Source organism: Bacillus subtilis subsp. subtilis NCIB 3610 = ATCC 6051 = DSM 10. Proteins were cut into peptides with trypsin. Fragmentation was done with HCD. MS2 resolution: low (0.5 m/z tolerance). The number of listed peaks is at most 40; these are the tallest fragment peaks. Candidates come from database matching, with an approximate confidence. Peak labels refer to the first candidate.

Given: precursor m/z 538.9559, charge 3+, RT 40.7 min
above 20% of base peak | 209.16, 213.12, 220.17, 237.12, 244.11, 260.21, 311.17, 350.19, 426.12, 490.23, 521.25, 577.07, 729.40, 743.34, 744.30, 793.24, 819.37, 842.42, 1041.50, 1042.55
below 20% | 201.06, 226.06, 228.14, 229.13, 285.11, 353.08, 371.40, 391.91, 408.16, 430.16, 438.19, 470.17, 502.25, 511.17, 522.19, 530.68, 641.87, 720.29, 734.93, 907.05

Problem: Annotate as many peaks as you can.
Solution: y4 521.25; y12²⁺ 743.34; b3 371.40; b4²⁺ 237.12; b8²⁺ 490.23

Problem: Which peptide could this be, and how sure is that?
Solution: ELKTFVNFDFVQK (probable, 95%)

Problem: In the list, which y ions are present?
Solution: y4 and y12.

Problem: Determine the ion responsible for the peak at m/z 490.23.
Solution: It is b8²⁺ at m/z 490.23: the first 8 residues (ELKTFVNF), charge 2+.

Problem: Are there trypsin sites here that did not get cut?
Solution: Missed after K3; count 1.